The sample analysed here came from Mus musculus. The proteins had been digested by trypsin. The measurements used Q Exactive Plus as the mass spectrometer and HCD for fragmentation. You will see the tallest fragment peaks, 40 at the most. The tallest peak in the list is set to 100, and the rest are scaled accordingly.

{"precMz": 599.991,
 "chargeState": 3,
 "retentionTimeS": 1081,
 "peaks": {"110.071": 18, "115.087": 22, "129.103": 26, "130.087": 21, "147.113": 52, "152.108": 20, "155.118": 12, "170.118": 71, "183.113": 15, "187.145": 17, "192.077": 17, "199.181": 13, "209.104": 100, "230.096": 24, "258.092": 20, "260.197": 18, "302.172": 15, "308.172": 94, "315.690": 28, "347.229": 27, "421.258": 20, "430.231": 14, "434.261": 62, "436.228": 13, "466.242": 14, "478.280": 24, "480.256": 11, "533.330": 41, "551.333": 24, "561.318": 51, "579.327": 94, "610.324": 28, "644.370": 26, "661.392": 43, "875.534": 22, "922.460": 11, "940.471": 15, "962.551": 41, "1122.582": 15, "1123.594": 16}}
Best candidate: AHVIGTPC[+57.0215]SK[+86.0368]QVSSLK
Confidence in the match: 0.90
Modifications: carbamidomethylation on C8 and hydroxyisobutyrylation on K10
Monoisotopic mass: 1796.9455 Da
Cleavages seen: 13 of 15
From protein: Oligodendrocyte-myelin glycoprotein (Omg, Q63912)
Position in protein: 247-262
Taxon: Mus musculus
Annotated peaks: Imm-H = 110.071; y1-H2O = 129.103; y1-NH3 = 130.087; y1 = 147.113; b2 = 209.104; internal PC[+57.0215]-CO = 230.096; internal PC[+57.0215] = 258.092; y2 = 260.197; internal SK[+86.0368] = 302.172; b3 = 308.172; y3 = 347.229; b4 = 421.258; internal SK[+86.0368]Q = 430.231; y4 = 434.261; b5 = 478.280; y5 = 533.330; a6 = 551.333; b6-H2O = 561.318; b6 = 579.327; y10^2+ = 610.324; y6-NH3 = 644.370; y6 = 661.392; y8 = 962.551; y9 = 1122.582; y9 isotope = 1123.594